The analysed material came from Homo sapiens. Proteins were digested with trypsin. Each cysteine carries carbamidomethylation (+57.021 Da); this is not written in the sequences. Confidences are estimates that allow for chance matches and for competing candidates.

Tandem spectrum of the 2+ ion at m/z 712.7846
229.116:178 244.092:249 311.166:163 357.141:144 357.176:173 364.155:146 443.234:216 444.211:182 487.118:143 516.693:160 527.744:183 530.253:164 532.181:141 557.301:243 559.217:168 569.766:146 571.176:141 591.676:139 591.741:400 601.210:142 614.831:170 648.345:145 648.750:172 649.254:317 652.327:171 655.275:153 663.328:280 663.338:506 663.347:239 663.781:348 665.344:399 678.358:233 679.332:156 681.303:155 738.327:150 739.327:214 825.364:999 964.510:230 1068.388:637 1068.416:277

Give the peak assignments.
b3: 244.09
b4: 357.18
y10^2: 648.75
y5: 681.30
y6: 738.33
y7: 825.36
y8: 1068.39

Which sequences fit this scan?
GADIY(+79.97)SGCCTLK, very high

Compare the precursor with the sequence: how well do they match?
By calculation the m/z is 712.7829, which means an error of +2.3 ppm.

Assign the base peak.
Ion: y7. m/z: 825.364. Corresponds to the last 7 residues (SGCCTLK), charge 1+.

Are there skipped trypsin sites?
No.